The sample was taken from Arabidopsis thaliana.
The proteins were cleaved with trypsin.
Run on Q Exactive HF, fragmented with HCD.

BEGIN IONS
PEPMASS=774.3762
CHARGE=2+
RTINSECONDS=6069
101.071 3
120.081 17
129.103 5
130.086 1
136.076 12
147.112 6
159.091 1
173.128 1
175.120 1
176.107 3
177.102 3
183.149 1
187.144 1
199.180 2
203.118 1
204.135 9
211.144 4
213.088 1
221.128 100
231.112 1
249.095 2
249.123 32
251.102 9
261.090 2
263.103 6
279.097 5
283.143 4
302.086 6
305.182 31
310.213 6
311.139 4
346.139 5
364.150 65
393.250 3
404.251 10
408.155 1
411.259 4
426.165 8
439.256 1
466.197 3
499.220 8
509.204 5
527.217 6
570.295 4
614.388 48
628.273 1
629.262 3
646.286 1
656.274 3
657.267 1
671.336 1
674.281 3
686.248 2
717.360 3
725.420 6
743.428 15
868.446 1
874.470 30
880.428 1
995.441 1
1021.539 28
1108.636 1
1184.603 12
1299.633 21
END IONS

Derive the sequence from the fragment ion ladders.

The precursor m/z of 774.3762 at charge 2+ translates to a neutral mass of 1546.738 Da.

y ions, from the C-terminus, starting at water plus a proton (19.018):
y1 147.112: +128.094 = K
y2 204.135: +57.023 = G
y3 305.182: +101.047 = T
y4 404.251: +99.069 = V
y6 614.388: +210.137 = a gap consistent with L/I + P
y7 743.428: +129.040 = E
y8 874.470: +131.042 = M
y9 1021.539: +147.069 = F
y10 1184.603: +163.064 = Y
y11 1299.633: +115.030 = D
What remains between the final y ion and the whole peptide (MH+)? 248.11 = a gap consistent with F + T

b ladder (N-terminus first), start = proton (1.007):
b2 249.123: +248.116 = a gap consistent with F + T
b3 364.150: +115.027 = D
b4 527.217: +163.067 = Y
b5 674.281: +147.064 = F

These singly charged ions give only part of the sequence: [248.116]DYFME[210.137]VTGK.

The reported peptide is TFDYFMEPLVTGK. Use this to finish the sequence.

248.116: TF, 248.116 by calculation
210.137: PL, 210.137 by calculation
Its calculated mass is 1546.738 Da, and the precursor gives 1546.738.

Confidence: near certain, 99%
Peak assignments:
147.112: y1
204.135: y2
305.182: y3
404.251: y4
614.388: y6
743.428: y7
874.470: y8
1021.539: y9
1184.603: y10
1299.633: y11
249.123: b2
364.150: b3
527.217: b4
674.281: b5
129.103: y1-H2O
130.086: y1-NH3
725.420: y7-H2O
231.112: b2-H2O
346.139: b3-H2O
509.204: b4-H2O
656.274: b5-H2O
221.128: a2
499.220: a4
646.286: a5
183.149: PL-CO internal
211.144: PL internal
251.102: DY-CO internal
261.090: ME internal
263.103: FD internal
279.097: DY internal
283.143: YF-CO internal
310.213: PLV internal
311.139: YF internal
411.259: PLVT internal
426.165: FDY internal
439.256: EPLV internal
120.081: F immonium
136.076: Y immonium